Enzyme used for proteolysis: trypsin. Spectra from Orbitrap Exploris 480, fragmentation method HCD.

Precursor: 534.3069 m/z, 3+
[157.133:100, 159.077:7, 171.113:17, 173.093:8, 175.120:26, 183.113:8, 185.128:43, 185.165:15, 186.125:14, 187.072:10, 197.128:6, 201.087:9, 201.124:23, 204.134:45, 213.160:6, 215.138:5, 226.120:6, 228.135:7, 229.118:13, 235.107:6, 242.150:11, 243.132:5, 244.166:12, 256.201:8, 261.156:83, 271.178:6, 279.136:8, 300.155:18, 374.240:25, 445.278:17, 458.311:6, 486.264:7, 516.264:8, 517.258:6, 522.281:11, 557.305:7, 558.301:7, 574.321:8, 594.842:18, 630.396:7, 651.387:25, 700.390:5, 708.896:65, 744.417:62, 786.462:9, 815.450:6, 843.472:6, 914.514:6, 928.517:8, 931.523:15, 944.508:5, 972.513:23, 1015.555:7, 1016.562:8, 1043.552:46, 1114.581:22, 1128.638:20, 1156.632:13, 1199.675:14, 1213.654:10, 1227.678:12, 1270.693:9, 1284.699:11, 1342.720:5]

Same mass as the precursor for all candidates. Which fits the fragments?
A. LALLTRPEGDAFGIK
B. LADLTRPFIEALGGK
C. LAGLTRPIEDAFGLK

Select B (LADLTRPFIEALGGK). Compare the matched b and y ions: 4 for A, 15 for B and 5 for C.

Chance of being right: 0.99
Identified fragments: 157.133 [a2], 159.077 [internal AD-28], 171.113 [internal LG], 173.093 [internal EA-28], 185.128 [b2], 186.125 [y2-18], 187.072 [internal AD], 197.128 [internal LT-18], 201.087 [internal EA], 201.124 [internal DL-28], 204.134 [y2], 215.138 [internal LT], 228.135 [internal LGG], 229.118 [internal DL], 242.150 [internal ALG], 243.132 [internal IE], 261.156 [y3], 300.155 [b3], 374.240 [y4], 445.278 [y5], 486.264 [internal DLTR], 574.321 [y6], 594.842 [y11^2], 651.387 [y12^2], 700.390 [y13-17^2], 708.896 [y13^2], 744.417 [y14^2], 914.514 [b8], 931.523 [y9], 1128.638 [a10], 1156.632 [b10], 1199.675 [a11], 1227.678 [b11]